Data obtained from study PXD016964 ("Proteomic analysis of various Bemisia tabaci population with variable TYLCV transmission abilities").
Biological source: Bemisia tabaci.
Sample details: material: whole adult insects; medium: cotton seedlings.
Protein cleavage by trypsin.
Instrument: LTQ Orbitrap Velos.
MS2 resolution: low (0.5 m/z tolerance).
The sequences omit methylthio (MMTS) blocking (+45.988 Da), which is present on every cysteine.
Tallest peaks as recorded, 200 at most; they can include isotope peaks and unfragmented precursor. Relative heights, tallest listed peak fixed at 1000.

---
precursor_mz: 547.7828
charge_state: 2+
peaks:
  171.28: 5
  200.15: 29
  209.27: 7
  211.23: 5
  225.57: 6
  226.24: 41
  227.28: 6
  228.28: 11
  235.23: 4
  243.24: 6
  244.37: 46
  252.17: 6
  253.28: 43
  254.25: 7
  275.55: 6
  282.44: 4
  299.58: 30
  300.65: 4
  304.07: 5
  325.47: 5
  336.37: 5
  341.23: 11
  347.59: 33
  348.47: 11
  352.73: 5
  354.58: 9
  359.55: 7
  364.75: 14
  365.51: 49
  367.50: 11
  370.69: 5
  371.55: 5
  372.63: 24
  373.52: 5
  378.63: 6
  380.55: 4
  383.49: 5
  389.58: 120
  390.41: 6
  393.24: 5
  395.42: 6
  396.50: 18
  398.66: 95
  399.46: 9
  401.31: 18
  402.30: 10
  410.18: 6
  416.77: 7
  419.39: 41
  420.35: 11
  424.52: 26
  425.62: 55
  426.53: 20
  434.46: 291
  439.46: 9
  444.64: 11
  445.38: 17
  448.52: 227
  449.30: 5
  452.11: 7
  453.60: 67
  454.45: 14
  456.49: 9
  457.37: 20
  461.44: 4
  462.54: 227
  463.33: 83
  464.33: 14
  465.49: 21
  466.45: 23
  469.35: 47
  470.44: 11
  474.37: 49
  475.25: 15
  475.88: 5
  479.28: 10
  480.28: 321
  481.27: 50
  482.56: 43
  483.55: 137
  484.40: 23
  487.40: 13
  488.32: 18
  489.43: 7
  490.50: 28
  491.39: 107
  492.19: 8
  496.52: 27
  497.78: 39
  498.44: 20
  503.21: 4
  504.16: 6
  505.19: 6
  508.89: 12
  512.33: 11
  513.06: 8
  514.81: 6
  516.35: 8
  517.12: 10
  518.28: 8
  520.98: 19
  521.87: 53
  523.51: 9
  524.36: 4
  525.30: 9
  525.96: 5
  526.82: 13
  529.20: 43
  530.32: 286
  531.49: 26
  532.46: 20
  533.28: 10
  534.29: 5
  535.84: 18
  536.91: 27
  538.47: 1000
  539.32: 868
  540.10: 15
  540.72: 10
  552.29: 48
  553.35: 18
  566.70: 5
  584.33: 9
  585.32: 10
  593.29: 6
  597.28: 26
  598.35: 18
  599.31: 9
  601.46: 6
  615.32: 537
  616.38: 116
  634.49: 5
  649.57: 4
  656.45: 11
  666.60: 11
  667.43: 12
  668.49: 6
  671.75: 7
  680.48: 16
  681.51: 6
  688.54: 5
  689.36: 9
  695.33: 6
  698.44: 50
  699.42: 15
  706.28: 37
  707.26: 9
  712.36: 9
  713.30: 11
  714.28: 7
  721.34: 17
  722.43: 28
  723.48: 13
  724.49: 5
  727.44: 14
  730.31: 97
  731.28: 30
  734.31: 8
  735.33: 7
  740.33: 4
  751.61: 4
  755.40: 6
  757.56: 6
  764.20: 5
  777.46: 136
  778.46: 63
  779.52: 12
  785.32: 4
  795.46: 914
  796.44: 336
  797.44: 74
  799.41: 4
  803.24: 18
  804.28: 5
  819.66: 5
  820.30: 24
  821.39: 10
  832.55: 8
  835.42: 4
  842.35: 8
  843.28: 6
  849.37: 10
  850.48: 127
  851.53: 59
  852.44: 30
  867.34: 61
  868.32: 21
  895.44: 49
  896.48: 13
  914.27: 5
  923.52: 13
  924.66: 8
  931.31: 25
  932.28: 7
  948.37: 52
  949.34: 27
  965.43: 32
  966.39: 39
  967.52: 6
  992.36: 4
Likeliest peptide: INHDPENKK - very strong
Precursor mass error: -0.5 ppm
Backbone bonds with an ion: 7 of 8
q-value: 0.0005
Organism: Bemisia tabaci
Residues whose order the peaks leave open: P5-E6
Identified fragments:
mz,ion
200.15,a2
434.46,y7 2+
480.28,b4
481.27,b4 13C
491.39,y8 2+
538.47,p-H2O 2+
597.28,y5-H2O
615.32,y5
616.38,y5 13C
706.28,b6
707.26,b6 13C
730.31,y6
731.28,y6 13C
820.30,b7
821.39,b7 13C
850.48,y7-NH3
851.53,y7-NH3 13C
867.34,y7
868.32,y7 13C
931.31,b8-NH3
932.28,b8-NH3 13C
948.37,b8
949.34,b8 13C